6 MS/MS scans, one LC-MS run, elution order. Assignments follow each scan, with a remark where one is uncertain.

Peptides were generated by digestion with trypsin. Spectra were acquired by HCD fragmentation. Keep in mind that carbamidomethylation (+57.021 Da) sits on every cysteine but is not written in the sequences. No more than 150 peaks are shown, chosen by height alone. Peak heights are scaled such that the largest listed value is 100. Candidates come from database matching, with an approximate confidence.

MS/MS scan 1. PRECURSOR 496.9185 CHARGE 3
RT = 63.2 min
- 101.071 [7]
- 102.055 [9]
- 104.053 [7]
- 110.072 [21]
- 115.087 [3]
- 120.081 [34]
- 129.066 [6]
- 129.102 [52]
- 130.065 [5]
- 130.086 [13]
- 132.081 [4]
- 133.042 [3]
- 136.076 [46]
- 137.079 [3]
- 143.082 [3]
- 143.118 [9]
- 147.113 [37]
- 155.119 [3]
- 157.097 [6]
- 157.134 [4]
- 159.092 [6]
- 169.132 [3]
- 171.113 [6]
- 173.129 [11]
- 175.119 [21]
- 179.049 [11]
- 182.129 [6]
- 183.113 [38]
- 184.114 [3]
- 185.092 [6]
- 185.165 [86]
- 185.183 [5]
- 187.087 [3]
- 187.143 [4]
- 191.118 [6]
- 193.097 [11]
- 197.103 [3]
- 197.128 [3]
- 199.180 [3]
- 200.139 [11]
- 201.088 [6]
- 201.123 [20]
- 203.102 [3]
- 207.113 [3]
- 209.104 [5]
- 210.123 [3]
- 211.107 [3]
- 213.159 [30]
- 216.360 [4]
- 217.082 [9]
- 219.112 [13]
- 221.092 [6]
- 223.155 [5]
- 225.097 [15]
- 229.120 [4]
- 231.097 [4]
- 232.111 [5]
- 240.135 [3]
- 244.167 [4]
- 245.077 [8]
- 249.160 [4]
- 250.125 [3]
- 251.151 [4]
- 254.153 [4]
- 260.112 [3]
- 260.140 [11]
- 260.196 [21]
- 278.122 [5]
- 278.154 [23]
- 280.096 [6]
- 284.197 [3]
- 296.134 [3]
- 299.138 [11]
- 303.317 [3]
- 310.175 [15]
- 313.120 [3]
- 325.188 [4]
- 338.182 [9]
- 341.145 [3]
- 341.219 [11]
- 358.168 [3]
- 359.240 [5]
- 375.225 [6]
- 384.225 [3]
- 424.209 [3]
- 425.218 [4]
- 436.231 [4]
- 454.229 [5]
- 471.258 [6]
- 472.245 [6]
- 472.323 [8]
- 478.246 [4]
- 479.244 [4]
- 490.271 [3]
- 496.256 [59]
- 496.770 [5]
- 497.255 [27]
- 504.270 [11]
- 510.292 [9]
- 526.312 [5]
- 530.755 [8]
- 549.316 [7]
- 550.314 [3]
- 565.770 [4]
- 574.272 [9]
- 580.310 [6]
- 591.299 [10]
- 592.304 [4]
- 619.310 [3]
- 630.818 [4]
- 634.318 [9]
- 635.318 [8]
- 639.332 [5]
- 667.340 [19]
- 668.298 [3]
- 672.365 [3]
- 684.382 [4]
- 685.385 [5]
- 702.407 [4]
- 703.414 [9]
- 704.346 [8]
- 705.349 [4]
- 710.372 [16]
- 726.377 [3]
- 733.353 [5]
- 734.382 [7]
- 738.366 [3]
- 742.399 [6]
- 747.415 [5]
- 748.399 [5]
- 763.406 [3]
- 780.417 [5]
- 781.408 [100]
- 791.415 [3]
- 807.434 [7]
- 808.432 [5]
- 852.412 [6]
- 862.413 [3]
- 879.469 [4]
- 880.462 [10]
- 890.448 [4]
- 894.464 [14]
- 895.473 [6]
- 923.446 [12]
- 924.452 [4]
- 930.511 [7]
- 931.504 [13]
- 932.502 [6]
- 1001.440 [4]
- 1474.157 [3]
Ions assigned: 102.055 a1, 110.072 H immonium, 120.081 F immonium, 129.102 y1-18, 130.086 y1-17, 147.113 y1, 201.123 a2, 211.107 b2-18, 229.120 b2, 260.196 y2, 296.134 int(SHA), 338.182 int(ISH), 375.225 y3, 504.270 y4, 530.755 y9^2+, 565.770 y10-17^2+, 574.272 y10^2+, 591.299 y5, 592.304 y5 isotope, 619.310 b6-18, 630.818 y11^2+, 733.353 b7-18, 738.366 y6, 852.412 y7, 923.446 y8, 924.452 y8 isotope
Sequences that fit: {"EVISHANFSEDLK": "99%"}
Modifications: none
Precursor mass error: +5.4 ppm
Backbone bonds with an ion: 11 of 12
Specificity: one end was not made by the enzyme

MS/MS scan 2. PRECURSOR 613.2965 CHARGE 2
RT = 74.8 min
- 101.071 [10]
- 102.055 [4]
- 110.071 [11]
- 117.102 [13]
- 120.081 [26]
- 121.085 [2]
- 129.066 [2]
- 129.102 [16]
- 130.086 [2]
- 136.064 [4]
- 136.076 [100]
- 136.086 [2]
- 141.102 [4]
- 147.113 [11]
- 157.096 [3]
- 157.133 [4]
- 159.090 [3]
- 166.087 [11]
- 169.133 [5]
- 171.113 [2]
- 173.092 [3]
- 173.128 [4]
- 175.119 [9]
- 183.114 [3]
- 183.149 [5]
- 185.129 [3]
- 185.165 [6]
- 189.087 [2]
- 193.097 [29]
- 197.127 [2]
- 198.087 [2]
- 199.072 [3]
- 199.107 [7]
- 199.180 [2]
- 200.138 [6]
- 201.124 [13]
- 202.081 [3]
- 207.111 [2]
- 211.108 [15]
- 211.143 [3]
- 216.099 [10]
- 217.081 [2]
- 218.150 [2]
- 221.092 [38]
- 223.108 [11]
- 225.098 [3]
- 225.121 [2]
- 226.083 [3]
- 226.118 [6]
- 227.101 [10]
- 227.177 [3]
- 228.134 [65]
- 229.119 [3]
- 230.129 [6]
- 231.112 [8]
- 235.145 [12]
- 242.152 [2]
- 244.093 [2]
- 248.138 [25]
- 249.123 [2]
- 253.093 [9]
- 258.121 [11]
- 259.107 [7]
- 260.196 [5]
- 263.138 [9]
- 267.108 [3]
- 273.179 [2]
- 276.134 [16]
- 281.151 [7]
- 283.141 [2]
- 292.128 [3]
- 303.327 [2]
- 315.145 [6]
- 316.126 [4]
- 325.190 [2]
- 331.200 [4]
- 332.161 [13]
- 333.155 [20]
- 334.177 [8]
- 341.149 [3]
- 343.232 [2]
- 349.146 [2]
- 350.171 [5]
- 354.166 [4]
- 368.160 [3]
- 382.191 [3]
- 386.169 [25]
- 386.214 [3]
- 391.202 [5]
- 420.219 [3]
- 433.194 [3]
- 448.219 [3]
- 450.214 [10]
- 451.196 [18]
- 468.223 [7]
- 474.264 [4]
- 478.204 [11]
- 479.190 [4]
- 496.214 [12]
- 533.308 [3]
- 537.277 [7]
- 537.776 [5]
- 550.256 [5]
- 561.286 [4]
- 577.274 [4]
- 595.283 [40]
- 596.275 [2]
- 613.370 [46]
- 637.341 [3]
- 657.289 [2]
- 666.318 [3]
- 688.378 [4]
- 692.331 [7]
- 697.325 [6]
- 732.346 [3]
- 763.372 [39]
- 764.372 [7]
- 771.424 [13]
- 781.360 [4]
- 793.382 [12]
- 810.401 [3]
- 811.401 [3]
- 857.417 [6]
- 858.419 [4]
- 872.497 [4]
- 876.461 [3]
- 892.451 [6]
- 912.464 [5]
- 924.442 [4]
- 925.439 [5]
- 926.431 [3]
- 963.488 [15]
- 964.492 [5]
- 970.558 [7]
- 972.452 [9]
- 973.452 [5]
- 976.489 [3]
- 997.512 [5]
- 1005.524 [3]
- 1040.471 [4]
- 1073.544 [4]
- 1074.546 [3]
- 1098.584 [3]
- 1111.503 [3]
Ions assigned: 120.081 F immonium, 121.085 F immonium isotope, 157.133 a2, 175.119 y1, 185.129 b2, 332.161 y3-17, 550.256 y5, 697.325 y6, 793.382 y7-17, 810.401 y7, 811.401 y7 isotope, 925.439 y8, 1040.471 y9, 1111.503 y10
Sequences that fit: {"LADDLFSNSSR via the M+1 peak": "70%"}

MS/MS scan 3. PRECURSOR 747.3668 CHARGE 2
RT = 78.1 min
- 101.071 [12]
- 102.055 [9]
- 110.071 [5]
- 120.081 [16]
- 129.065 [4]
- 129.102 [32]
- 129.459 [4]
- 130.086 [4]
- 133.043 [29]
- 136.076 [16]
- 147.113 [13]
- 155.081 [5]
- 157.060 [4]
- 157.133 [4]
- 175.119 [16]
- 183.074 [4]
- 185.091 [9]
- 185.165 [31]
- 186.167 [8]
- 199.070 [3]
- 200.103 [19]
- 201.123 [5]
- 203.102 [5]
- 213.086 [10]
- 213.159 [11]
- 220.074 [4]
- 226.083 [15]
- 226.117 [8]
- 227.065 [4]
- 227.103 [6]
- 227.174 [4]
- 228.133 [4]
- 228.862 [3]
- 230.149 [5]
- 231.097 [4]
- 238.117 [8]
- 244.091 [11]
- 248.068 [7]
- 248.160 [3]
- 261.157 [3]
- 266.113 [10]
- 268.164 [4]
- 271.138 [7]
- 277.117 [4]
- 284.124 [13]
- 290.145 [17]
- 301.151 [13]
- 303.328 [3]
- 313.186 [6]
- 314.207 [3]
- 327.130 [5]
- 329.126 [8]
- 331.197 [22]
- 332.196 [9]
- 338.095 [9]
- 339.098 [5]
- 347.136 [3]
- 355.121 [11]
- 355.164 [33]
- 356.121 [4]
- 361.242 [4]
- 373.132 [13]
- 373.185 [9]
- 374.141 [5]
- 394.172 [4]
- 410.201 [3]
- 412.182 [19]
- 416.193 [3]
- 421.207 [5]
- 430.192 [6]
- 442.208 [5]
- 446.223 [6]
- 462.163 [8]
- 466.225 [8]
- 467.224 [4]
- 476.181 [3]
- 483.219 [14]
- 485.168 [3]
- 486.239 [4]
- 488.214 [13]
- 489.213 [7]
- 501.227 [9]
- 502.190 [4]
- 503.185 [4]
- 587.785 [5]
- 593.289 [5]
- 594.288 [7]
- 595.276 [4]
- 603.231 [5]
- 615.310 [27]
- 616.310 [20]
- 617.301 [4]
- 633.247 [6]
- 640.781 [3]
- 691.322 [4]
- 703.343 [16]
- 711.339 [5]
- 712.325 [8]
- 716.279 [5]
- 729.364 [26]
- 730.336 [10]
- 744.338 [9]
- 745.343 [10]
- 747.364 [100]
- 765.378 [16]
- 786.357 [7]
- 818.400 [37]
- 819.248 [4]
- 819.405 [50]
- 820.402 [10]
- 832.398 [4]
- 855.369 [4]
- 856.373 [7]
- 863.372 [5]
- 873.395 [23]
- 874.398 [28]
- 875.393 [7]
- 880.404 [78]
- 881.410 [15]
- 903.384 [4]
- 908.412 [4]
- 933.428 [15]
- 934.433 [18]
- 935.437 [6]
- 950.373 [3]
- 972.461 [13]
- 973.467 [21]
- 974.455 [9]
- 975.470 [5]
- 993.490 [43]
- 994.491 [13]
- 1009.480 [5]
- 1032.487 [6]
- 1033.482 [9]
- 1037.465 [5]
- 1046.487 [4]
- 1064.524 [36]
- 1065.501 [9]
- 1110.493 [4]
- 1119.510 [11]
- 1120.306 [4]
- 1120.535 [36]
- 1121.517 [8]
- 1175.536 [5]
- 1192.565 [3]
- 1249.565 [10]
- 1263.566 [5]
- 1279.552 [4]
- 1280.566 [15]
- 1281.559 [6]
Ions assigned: 101.071 Q immonium, 120.081 F immonium, 129.102 y1-18, 130.086 y1-17, 133.043 C(cam) immonium, 147.113 y1, 185.165 a2, 186.167 a2 isotope, 213.159 b2, 313.186 y3-18, 331.197 y3, 373.185 b3, 442.208 b4-18, 446.223 y4, 593.289 y5, 594.288 y5 isotope, 703.343 y6-18, 818.400 y7, 819.405 y7 isotope, 820.402 y7 2nd isotope, 933.428 y8, 934.433 y8 isotope, 935.437 y8 2nd isotope, 1032.487 y9, 1033.482 y9 isotope, 1046.487 b9, 1119.510 y10, 1279.552 y11, 1280.566 y11 isotope, 1281.559 y11 2nd isotope
Sequences that fit: {"VLCSVDPQFDPSK via the M+2 peak": "99%"}
Modifications: only the fixed ones
Backbone bonds with an ion: 9 of 12

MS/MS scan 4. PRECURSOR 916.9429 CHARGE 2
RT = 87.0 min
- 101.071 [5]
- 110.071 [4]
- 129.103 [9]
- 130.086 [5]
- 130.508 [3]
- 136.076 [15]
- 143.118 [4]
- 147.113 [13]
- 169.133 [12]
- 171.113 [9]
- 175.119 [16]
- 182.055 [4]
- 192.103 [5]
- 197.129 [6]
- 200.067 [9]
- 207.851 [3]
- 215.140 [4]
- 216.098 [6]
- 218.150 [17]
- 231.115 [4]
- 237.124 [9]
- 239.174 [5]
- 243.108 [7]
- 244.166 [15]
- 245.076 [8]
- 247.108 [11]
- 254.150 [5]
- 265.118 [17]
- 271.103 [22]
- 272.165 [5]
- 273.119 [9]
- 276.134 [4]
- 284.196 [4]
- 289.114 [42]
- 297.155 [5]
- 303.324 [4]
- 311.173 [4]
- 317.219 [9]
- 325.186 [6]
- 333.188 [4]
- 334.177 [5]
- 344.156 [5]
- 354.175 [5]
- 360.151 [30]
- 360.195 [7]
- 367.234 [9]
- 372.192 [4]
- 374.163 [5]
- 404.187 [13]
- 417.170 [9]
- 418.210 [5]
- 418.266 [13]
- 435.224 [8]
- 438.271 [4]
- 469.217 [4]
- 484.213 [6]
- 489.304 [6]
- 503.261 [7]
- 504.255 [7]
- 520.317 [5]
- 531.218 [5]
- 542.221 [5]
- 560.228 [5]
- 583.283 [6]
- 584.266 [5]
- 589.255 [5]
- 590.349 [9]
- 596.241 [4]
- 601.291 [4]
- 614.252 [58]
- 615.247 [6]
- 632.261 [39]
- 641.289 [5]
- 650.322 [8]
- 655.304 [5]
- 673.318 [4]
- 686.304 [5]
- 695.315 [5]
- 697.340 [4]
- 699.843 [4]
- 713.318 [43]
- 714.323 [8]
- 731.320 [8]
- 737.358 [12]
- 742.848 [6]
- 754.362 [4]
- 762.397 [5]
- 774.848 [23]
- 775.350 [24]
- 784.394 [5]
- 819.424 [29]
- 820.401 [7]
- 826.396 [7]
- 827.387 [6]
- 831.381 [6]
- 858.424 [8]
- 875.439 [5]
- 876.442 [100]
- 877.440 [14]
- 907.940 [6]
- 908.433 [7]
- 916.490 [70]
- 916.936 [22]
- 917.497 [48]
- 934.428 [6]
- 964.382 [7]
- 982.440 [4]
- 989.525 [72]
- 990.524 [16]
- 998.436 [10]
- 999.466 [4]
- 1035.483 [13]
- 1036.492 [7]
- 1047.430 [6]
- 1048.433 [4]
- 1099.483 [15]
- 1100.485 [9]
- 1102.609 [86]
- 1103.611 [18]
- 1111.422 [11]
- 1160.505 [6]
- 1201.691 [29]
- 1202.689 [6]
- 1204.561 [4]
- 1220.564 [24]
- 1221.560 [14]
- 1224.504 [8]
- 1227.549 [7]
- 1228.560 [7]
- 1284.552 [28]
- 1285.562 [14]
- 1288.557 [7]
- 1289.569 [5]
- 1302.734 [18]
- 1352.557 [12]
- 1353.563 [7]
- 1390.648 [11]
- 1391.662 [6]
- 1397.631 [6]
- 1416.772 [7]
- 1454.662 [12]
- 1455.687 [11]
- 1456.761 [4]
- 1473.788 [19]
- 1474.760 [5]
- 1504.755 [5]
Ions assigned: 101.071 Q immonium, 136.076 Y immonium, 175.119 y1, 237.124 a2, 247.108 b2-18, 265.118 b2, 273.119 y2-17, 360.195 b3-18, 404.187 y3, 435.224 b4, 503.261 y4, 650.322 y5, 737.358 y6, 784.394 y14^2+, 826.396 y15-17^2+, 907.940 p-17^2+, 998.436 y8, 1035.483 y9-64, 1036.492 y9-64 isotope, 1099.483 y9, 1100.485 y9 isotope, 1220.564 y11-64, 1221.560 y11-64 isotope, 1227.549 y10, 1228.560 y10 isotope, 1284.552 y11, 1285.562 y11 isotope, 1397.631 y12, 1454.662 y13
Sequences that fit: {"YTIGLGQTNM(+15.99)SFVNDR via the M+1 peak": "99%"}
Modifications: oxidation on M10
Backbone bonds with an ion: 12 of 15

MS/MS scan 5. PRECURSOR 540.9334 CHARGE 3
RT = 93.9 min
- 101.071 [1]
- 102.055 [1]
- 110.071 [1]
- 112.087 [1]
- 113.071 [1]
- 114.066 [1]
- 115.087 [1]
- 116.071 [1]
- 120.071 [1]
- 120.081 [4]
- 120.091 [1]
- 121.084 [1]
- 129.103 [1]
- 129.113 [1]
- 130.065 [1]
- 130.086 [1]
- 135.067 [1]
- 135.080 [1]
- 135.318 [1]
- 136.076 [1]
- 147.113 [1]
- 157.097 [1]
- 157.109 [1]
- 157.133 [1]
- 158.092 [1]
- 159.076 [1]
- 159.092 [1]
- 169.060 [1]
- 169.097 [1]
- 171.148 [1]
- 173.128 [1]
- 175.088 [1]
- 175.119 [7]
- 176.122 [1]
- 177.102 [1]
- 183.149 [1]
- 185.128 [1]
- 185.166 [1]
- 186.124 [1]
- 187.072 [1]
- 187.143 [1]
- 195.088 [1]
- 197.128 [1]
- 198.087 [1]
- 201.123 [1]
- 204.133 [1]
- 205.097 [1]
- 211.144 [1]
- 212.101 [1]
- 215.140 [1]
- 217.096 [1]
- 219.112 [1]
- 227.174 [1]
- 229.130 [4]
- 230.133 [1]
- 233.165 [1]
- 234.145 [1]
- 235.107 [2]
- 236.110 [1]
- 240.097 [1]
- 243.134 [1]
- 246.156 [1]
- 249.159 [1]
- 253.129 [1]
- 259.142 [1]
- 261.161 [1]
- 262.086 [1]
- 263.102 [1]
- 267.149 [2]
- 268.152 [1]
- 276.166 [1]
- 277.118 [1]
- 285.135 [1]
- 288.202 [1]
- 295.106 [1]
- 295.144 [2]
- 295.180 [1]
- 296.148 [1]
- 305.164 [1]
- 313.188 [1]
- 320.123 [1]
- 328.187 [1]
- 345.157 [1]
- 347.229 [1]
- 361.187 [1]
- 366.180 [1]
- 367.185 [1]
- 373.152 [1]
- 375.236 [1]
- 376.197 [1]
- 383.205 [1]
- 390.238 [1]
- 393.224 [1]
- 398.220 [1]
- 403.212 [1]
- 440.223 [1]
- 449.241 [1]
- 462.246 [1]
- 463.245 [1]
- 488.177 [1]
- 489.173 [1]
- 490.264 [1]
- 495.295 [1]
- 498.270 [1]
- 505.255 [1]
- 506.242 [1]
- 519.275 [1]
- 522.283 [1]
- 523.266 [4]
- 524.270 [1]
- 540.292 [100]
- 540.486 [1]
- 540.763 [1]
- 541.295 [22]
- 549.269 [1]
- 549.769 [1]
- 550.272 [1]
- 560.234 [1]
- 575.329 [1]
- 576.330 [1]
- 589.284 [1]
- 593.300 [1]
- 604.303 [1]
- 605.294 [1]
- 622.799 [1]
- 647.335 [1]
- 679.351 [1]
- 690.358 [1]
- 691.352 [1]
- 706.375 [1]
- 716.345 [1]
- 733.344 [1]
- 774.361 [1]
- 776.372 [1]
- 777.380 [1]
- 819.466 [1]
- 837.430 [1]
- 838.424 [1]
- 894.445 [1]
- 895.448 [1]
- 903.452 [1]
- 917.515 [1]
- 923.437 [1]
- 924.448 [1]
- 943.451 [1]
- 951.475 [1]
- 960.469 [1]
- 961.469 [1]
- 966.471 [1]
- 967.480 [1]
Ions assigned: 102.055 E immonium, 110.071 H immonium, 112.087 R-17 immonium, 120.081 F immonium, 121.084 F immonium isotope, 129.113 R immonium, 157.109 y1-18, 158.092 y1-17, 175.119 y1, 176.122 y1 isotope, 235.107 a2, 236.110 a2 isotope, 263.102 b2, 288.202 y2, 375.236 y3, 398.220 int(IFH), 490.264 y4, 549.269 y10^2+, 549.769 y10^2+ isotope, 550.272 y10^2+ 2nd isotope, 604.303 y5, 622.799 y11^2+, 679.351 y12^2+, 733.344 y6, 774.361 b7, 903.452 y8, 943.451 y9-17, 960.469 y9, 961.469 y9 isotope
Sequences that fit: {"DFIFHGGLENDSLR via the M+1 peak": "99%"}
Modifications: none
Backbone bonds with an ion: 12 of 13

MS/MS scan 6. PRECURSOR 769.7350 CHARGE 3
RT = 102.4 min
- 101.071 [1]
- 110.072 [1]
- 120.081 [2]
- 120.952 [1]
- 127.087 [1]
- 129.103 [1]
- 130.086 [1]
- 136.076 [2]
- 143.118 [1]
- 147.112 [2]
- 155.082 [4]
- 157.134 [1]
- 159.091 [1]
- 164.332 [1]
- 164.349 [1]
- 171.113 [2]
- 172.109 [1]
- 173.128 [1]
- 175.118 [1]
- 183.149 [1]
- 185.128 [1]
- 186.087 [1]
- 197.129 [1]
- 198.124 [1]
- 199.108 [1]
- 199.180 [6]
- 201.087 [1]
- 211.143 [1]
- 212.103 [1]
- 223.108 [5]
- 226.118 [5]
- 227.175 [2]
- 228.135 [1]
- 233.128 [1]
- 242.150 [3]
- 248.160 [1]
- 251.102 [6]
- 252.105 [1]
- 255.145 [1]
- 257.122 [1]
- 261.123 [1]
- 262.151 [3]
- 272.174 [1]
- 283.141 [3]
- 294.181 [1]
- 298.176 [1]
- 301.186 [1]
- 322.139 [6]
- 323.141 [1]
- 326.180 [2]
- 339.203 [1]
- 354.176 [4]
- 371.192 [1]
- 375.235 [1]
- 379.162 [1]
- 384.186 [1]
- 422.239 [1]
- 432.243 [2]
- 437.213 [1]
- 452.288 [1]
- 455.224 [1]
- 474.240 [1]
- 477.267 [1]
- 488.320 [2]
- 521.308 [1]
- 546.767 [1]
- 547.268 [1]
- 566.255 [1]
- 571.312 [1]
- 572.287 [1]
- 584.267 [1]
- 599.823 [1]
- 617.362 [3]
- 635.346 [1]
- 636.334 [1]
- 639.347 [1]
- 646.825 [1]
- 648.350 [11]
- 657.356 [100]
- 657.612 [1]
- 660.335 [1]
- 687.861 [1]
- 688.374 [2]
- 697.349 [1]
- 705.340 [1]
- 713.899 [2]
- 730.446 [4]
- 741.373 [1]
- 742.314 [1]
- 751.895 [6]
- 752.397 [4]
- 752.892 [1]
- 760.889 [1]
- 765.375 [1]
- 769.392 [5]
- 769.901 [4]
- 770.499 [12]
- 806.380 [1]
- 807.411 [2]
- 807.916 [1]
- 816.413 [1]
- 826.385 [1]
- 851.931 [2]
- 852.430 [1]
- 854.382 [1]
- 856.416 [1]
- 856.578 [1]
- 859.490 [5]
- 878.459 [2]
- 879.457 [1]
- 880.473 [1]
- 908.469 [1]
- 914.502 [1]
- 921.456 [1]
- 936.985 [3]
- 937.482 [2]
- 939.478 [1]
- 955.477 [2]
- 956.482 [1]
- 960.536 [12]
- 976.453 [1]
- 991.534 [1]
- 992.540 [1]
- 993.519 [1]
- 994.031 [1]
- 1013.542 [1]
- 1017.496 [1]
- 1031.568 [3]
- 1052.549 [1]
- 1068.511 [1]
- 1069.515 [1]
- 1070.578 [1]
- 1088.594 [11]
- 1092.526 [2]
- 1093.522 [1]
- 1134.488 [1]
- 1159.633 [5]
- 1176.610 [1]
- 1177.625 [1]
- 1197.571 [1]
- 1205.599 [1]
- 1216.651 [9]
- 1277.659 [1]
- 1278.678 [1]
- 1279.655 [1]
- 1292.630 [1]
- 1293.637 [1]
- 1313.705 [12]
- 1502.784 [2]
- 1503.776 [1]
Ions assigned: 110.072 H immonium, 129.103 y1-18, 130.086 y1-17, 136.076 Y immonium, 147.112 y1, 223.108 a2, 248.160 y2, 251.102 b2, 252.105 b2 isotope, 301.186 y3-18, 322.139 b3, 323.141 b3 isotope, 371.192 y7^2+, 474.240 b5-18, 477.267 y5, 546.767 y10^2+, 547.268 y10^2+ isotope, 646.825 y12^2+, 741.373 y7, 751.895 y14^2+, 752.397 y14^2+ isotope, 807.411 y15-18^2+, 807.916 y15-18^2+ isotope, 816.413 y15^2+, 851.931 y16^2+, 852.430 y16^2+ isotope, 908.469 y17^2+, 936.985 y18^2+, 937.482 y18^2+ isotope, 955.477 y9, 956.482 y9 isotope, 993.519 y19^2+, 1092.526 y10, 1093.522 y10 isotope, 1205.599 y11, 1292.630 y12, 1293.637 y12 isotope, 1502.784 y14, 1503.776 y14 isotope
Sequences that fit: {"SYAIGIAEPLSLHVDTYGTATK": "90%"}
Modifications: none
Precursor mass error: +1.6 ppm
Backbone bonds with an ion: 15 of 21
Specificity: one end was not made by the enzyme